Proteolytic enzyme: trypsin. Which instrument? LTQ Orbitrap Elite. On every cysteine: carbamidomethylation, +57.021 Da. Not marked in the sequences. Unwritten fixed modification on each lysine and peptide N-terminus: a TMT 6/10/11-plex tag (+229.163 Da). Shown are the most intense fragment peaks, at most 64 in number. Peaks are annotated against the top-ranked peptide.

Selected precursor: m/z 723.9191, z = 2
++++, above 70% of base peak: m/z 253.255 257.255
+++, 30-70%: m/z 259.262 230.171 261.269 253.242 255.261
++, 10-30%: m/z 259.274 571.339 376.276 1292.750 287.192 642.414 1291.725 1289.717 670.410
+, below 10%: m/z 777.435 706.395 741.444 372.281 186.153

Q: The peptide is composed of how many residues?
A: Residues: 10.

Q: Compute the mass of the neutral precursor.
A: It comes to 1445.824 Da, via (m/z − 1.00728) × 2.

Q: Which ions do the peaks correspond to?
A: y1 at 376.276; y4 at 706.395; y5 at 777.435; b1 at 287.192; b4 at 571.339; b5 at 670.410; b6 at 741.444; a2 at 372.281; a5 at 642.414; whole tag at 230.171

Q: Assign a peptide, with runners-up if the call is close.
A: GLGNVASNEK (prob. 99%)

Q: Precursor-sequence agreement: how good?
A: Since the calculated m/z is 723.9195, the error works out to -0.5 ppm.